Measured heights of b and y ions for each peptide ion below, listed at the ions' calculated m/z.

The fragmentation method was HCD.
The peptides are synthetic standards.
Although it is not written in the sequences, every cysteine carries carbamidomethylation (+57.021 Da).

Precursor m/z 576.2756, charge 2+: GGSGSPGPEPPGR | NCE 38
115.0502 = 2% [b2]
175.1190 = 16% [y1]
202.0822 = 6% [b3]
232.1404 = 2% [y2]
259.1037 = 3% [b4]
326.6743 = 26% [y6²⁺]
329.1932 = 8% [y3]
346.1357 = 6% [b5]
355.1850 = 4% [y7²⁺]
403.7114 = 46% [y8²⁺]
426.2459 = 100% [y4]
443.1885 = 2% [b6]
447.2274 = 3% [y9²⁺]
555.2885 = 4% [y5]
652.3413 = 24% [y6]
709.3628 = 37% [y7]
726.3053 = 4% [b9]
806.4155 = 86% [y8]
893.4476 = 5% [y9]
950.4690 = 3% [y10]

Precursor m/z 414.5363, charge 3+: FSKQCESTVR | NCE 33
175.1190 = 51% [y1]
235.1077 = 9% [b2]
274.1874 = 16% [y2]
375.2350 = 28% [y3]
440.2031 = 6% [y7²⁺]
462.2671 = 100% [y4]
491.2613 = 6% [b4]
504.2506 = 37% [y8²⁺]
547.7666 = 51% [y9²⁺]
591.3097 = 32% [y5]
751.3403 = 64% [y6]
879.3989 = 91% [y7]

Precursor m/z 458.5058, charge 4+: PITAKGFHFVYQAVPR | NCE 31
136.5895 = 3% [y2²⁺]
175.1190 = 27% [y1]
186.1237 = 2% [y3²⁺]
211.1441 = 28% [b2]
272.1717 = 100% [y2]
284.8291 = 1% [b8³⁺]
285.6715 = 1% [y5²⁺]
312.1918 = 10% [b3]
333.8519 = 3% [b9³⁺]
358.2105 = 3% [b7²⁺]
366.8747 = 2% [b10³⁺]
367.2032 = 3% [y6²⁺]
371.2401 = 32% [y3]
383.2289 = 5% [b4]
421.2291 = 2% [b11³⁺]
426.7400 = 18% [b8²⁺]
442.2773 = 87% [y4]
463.9153 = 5% [b12³⁺]
500.2742 = 40% [b9²⁺]
549.8083 = 42% [b10²⁺]
558.8011 = 2% [y9²⁺]
570.3358 = 18% [y5]
631.3400 = 20% [b11²⁺]
632.3353 = 7% [y10²⁺]
695.3693 = 8% [b12²⁺]
730.8879 = 4% [b13²⁺]
733.3992 = 7% [y6]
852.4727 = 3% [b8]
999.5411 = 2% [b9]
1098.6095 = 2% [b10]

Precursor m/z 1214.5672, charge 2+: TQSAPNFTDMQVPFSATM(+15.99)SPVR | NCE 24
175.1190 = 3% [y1]
230.1135 = 5% [b2]
317.1456 = 2% [b3]
371.2401 = 3% [y3]
388.1827 = 5% [b4]
458.2722 = 5% [y4]
599.2784 = 2% [b6]
706.3552 = 7% [y6]
746.3468 = 3% [b7]
777.3923 = 4% [y7]
847.3945 = 2% [b8]
864.4244 = 5% [y8]
915.4317 = 1% [y16²⁺]
962.4214 = 4% [b9]
1011.4928 = 2% [y9]
1020.9795 = 55% [y18²⁺]
1056.4980 = 10% [y19²⁺]
1093.4619 = 2% [b10]
1100.0140 = 8% [y20²⁺]
1108.5455 = 100% [y10]
1207.6140 = 14% [y11]
1221.5205 = 6% [b11]
1320.5889 = 24% [b12]
1335.6726 = 8% [y12]
1466.7130 = 5% [y13]
1581.7400 = 7% [y14]
1682.7876 = 8% [y15]
1829.8561 = 3% [y16]

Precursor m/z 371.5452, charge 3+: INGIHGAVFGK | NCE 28
147.1128 = 55% [y1]
204.1343 = 33% [y2]
228.1343 = 11% [b2]
285.1557 = 17% [b3]
351.2027 = 42% [y3]
358.1979 = 100% [y7²⁺]
414.7400 = 9% [y8²⁺]
443.2507 = 28% [y9²⁺]
450.2711 = 8% [y4]
455.2507 = 3% [b9²⁺]
500.2722 = 70% [y10²⁺]
521.3082 = 9% [y5]
578.3297 = 59% [y6]
715.3886 = 54% [y7]

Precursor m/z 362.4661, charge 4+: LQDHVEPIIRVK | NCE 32
147.1128 = 9% [y1]
242.1499 = 2% [b2]
246.1812 = 4% [y2]
247.6215 = 1% [b4²⁺]
258.1868 = 3% [y4²⁺]
314.7289 = 1% [y5²⁺]
361.6770 = 1% [b6²⁺]
363.2552 = 16% [y6²⁺]
364.2292 = 2% [y9³⁺]
402.2823 = 20% [y3]
402.5715 = 1% [y10³⁺]
477.3108 = 1% [y8²⁺]
494.2358 = 3% [b4]
515.3664 = 100% [y4]
545.8402 = 1% [y9²⁺]
603.3537 = 1% [y10²⁺]
628.4504 = 31% [y5]
722.3468 = 1% [b6]
725.5032 = 35% [y6]
854.5458 = 5% [y7]
953.6143 = 2% [y8]

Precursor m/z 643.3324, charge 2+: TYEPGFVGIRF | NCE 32
166.0863 = 1% [y1]
265.1183 = 36% [b2]
322.1874 = 3% [y2]
394.1609 = 6% [b3]
435.2714 = 1% [y3]
446.7556 = 20% [y8²⁺]
492.2929 = 25% [y4]
591.3613 = 18% [y5]
695.3035 = 1% [b6]
738.4297 = 7% [y6]
795.4512 = 16% [y7]
892.5040 = 100% [y8]
1021.5466 = 18% [y9]
1184.6099 = 1% [y10]

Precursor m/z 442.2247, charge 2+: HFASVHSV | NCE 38
118.0863 = 11% [y1]
205.1183 = 20% [y2]
285.1346 = 100% [b2]
340.1692 = 9% [b6²⁺]
342.1772 = 42% [y3]
356.1717 = 26% [b3]
383.6852 = 7% [b7²⁺]
441.2456 = 1% [y4]
443.2037 = 32% [b4]
528.2776 = 3% [y5]
542.2722 = 37% [b5]
599.3148 = 4% [y6]
746.3832 = 3% [y7]

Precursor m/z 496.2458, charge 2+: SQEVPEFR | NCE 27
175.1190 = 2% [y1]
216.0979 = 55% [b2]
274.6450 = 5% [y4²⁺]
322.1874 = 13% [y2]
324.1792 = 1% [y5²⁺]
345.1405 = 43% [b3]
444.2089 = 8% [b4]
451.2299 = 1% [y3]
452.7298 = 1% [y7²⁺]
548.2827 = 100% [y4]
647.3511 = 28% [y5]
776.3937 = 79% [y6]

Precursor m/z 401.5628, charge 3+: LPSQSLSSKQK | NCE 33
147.1128 = 20% [y1]
211.1441 = 10% [b2]
245.6528 = 4% [y4²⁺]
275.1714 = 24% [y2]
289.1689 = 14% [y5²⁺]
298.1761 = 2% [b3]
345.7109 = 3% [y6²⁺]
389.2269 = 7% [y7²⁺]
403.2664 = 19% [y3]
426.2347 = 6% [b4]
453.2562 = 7% [y8²⁺]
490.2984 = 40% [y4]
496.7722 = 50% [y9²⁺]
513.2667 = 21% [b5]
545.2986 = 59% [y10²⁺]
577.3304 = 100% [y5]
626.3508 = 1% [b6]
690.4145 = 26% [y6]
777.4465 = 75% [y7]
905.5051 = 12% [y8]
992.5371 = 35% [y9]

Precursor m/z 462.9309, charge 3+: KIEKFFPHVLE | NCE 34
148.0604 = 87% [y1]
242.1863 = 6% [b2]
261.1445 = 42% [y2]
323.6998 = 3% [b5²⁺]
360.2129 = 1% [y3]
371.2289 = 8% [b3]
397.2340 = 1% [b6²⁺]
445.7604 = 3% [b7²⁺]
497.2718 = 10% [y4]
499.3239 = 6% [b4]
508.7818 = 2% [y8²⁺]
514.2898 = 100% [b8²⁺]
563.8240 = 23% [b9²⁺]
573.3031 = 1% [y9²⁺]
594.3246 = 25% [y5]
620.3661 = 3% [b10²⁺]
629.8452 = 1% [y10²⁺]
646.3923 = 2% [b5]
741.3930 = 5% [y6]
793.4607 = 4% [b6]
888.4614 = 2% [y7]
890.5134 = 1% [b7]
1016.5564 = 1% [y8]
1027.5724 = 3% [b8]
1145.5990 = 1% [y9]

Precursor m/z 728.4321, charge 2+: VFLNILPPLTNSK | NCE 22
147.1128 = 1% [y1]
234.1448 = 1% [y2]
247.1441 = 13% [b2]
348.1878 = 1% [y3]
360.2282 = 6% [b3]
378.7162 = 1% [y7²⁺]
435.2582 = 1% [y8²⁺]
449.2354 = 2% [y4]
474.2711 = 10% [b4]
491.8002 = 1% [y9²⁺]
548.8217 = 1% [y10²⁺]
562.3195 = 1% [y5]
587.3552 = 27% [b5]
605.3637 = 5% [y11²⁺]
659.3723 = 2% [y6]
678.8979 = 1% [y12²⁺]
700.4392 = 28% [b6]
756.4250 = 100% [y7]
797.4920 = 1% [b7]
869.5091 = 38% [y8]
982.5931 = 6% [y9]
1007.6288 = 1% [b9]
1096.6361 = 8% [y10]
1108.6765 = 1% [b10]
1209.7201 = 3% [y11]
1222.7194 = 1% [b11]
1309.7515 = 1% [b12]

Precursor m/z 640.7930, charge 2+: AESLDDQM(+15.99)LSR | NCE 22
175.1190 = 13% [y1]
201.0870 = 64% [b2]
262.1510 = 27% [y2]
288.1190 = 39% [b3]
375.2350 = 15% [y3]
401.2031 = 10% [b4]
440.6951 = 5% [y7²⁺]
497.2371 = 13% [y8²⁺]
516.2300 = 14% [b5]
522.2704 = 15% [y4]
540.7531 = 100% [y9²⁺]
605.2744 = 11% [y10²⁺]
631.2570 = 6% [b6]
650.3290 = 18% [y5]
759.3156 = 3% [b7]
765.3560 = 31% [y6]
880.3829 = 85% [y7]
906.3510 = 4% [b8]
993.4670 = 21% [y8]
1019.4350 = 4% [b9]
1080.4990 = 54% [y9]
1106.4670 = 2% [b10]
1209.5416 = 1% [y10]

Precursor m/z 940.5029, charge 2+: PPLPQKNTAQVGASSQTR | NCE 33
175.1190 = 5% [y1]
195.1128 = 12% [b2]
308.1969 = 48% [b3]
405.2496 = 4% [b4]
533.3082 = 10% [b5]
578.2892 = 4% [y5]
649.3264 = 3% [y6]
661.4032 = 16% [b6]
674.3524 = 5% [y13²⁺]
706.3478 = 23% [y7]
738.3817 = 3% [y14²⁺]
786.9081 = 100% [y15²⁺]
805.4163 = 12% [y8]
843.4501 = 21% [y16²⁺]
891.9765 = 33% [y17²⁺]
933.4749 = 14% [y9]
947.5309 = 3% [b9]
1004.5120 = 17% [y10]
1075.5895 = 4% [b10]
1105.5596 = 20% [y11]
1174.6578 = 4% [b11]
1219.6025 = 31% [y12]
1347.6975 = 10% [y13]
1476.7805 = 3% [b15]
1572.8088 = 34% [y15]
1685.8929 = 3% [y16]